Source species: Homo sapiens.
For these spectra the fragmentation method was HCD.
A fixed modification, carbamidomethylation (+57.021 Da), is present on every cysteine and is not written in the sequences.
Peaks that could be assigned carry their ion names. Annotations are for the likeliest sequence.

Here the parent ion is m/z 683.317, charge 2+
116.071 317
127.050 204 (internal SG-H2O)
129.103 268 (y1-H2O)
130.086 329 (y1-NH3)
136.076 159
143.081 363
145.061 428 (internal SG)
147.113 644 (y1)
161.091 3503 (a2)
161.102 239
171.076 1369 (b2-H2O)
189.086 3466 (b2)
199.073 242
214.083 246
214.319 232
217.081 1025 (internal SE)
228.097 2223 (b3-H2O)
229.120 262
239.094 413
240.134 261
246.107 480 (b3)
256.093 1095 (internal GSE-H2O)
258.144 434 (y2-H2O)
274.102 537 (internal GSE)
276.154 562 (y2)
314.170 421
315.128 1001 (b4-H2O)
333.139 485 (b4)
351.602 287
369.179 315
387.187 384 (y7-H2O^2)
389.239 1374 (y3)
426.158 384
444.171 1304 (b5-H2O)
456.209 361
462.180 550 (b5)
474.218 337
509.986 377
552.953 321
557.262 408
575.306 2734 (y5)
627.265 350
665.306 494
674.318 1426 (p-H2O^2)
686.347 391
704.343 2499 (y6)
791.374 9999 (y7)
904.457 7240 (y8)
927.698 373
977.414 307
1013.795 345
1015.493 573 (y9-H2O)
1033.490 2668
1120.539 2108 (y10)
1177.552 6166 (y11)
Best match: TSGSELSEGELEK (99%)
PTMs: none; Formula: C55H92N14O26; Calculated mass: 1364.6307 Da; Matched intensity: 83%; Protein match: Pre-mRNA-processing factor 40 homolog A (PRPF40A, O75400); Location: 932-944; Organism: Homo sapiens; Stretches of unproven order: T1-S2, G9-E10